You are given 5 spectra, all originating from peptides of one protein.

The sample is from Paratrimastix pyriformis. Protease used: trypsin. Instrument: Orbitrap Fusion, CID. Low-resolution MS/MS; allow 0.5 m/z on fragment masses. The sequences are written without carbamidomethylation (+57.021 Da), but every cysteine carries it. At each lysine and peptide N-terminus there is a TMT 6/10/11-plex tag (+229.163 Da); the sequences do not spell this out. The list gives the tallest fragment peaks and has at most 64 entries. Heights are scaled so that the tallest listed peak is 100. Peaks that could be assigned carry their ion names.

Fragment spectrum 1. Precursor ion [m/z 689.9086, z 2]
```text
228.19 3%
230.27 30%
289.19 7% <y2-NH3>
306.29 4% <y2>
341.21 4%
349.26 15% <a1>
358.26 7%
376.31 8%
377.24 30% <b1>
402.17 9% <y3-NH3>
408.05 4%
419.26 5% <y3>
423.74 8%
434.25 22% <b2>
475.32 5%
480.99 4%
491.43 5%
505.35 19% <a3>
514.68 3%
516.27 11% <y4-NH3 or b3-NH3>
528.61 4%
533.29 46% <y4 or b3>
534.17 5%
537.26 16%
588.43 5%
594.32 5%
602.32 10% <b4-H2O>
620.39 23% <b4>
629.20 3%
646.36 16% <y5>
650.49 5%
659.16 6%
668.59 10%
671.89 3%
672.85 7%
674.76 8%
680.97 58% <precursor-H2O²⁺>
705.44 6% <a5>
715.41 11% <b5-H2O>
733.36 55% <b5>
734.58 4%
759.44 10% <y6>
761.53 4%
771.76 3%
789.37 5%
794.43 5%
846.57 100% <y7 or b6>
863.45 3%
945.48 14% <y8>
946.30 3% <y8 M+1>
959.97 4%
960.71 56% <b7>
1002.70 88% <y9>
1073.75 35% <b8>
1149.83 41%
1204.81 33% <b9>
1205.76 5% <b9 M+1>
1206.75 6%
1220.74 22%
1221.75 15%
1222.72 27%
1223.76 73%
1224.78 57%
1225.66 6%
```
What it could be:
1) FGVSLLNLMR (high, 99%)

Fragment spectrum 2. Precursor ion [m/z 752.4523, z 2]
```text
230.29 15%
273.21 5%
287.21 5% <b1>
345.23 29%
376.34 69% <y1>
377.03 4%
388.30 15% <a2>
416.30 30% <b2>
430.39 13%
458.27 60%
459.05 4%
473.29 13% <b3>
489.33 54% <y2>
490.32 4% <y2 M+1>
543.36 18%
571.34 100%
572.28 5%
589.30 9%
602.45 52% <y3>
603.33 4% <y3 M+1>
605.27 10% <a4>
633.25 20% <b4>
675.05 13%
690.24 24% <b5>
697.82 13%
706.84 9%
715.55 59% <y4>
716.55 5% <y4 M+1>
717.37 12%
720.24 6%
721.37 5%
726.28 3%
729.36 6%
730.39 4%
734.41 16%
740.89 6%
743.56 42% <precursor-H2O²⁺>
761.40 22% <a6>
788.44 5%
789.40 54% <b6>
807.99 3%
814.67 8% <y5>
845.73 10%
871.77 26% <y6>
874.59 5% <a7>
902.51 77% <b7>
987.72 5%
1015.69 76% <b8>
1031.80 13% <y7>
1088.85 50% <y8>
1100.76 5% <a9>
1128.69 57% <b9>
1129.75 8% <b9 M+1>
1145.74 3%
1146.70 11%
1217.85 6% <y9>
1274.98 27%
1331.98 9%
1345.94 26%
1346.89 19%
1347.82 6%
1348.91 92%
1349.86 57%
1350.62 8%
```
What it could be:
1) GEGCGVLLLK (high, 99%)

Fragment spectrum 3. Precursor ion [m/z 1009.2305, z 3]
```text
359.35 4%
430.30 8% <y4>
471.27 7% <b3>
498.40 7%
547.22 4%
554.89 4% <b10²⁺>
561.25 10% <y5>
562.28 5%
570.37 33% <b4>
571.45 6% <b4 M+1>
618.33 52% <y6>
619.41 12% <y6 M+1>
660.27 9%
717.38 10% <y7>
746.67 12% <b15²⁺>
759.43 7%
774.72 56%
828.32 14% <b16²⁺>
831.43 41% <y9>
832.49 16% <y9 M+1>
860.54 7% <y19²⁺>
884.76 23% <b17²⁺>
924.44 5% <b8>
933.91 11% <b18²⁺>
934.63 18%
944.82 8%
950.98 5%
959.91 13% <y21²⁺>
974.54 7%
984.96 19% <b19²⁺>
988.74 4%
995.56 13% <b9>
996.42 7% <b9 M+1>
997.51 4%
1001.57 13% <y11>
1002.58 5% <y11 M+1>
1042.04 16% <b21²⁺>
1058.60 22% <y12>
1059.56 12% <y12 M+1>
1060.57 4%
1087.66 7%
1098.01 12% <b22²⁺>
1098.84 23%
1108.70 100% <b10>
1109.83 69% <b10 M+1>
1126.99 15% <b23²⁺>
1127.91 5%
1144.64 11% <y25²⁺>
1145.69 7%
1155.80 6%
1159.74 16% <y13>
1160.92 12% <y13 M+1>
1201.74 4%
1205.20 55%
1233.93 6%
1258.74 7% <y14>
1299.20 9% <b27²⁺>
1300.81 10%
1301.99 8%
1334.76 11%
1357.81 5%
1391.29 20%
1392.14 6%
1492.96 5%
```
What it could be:
1) AVAVPADAALPTGGAYLVTGGLGGVGMAIAR (high, 99%)

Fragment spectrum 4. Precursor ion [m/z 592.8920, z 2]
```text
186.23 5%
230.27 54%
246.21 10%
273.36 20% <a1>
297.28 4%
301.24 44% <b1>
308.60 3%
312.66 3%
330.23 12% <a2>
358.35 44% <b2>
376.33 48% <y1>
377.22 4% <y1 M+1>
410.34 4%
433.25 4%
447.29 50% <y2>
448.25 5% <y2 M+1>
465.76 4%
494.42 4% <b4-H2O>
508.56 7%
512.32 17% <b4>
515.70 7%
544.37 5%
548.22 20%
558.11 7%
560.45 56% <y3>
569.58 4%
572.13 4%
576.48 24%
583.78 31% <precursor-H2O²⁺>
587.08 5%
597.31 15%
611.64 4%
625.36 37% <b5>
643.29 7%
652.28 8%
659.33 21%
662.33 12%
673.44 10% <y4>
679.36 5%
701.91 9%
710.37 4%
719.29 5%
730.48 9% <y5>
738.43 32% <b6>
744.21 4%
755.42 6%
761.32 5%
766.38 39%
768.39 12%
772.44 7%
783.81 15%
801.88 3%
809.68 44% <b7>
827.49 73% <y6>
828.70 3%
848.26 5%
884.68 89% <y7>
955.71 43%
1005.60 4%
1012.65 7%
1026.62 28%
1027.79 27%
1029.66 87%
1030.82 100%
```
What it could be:
1) AGPGLLAK (high, 99%)

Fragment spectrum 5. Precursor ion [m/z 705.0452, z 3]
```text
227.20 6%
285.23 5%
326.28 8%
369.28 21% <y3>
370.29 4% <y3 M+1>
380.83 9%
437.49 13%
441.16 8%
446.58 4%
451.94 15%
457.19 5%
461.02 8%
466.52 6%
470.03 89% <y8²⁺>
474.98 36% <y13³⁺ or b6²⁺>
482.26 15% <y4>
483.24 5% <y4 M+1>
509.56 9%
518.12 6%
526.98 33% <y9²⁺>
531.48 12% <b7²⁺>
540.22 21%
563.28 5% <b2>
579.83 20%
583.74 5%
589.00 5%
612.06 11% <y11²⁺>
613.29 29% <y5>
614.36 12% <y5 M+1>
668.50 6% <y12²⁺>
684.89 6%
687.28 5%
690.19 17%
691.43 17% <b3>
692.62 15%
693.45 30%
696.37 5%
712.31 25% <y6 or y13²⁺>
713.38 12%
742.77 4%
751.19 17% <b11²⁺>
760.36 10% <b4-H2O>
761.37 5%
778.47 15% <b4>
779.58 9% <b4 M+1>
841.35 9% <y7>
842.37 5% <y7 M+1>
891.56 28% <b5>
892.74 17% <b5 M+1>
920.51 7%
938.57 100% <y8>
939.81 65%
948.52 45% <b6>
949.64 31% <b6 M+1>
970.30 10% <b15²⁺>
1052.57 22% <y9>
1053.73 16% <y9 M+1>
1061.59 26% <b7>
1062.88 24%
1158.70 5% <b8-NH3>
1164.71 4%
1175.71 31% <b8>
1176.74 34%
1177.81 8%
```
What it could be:
1) FWQSLGLNPEVMIGHR (high, 99%)

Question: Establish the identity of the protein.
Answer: Narbonolide/10-deoxymethynolide synthase PikA1 (PAPYR_8948, A0ABQ8U9J5).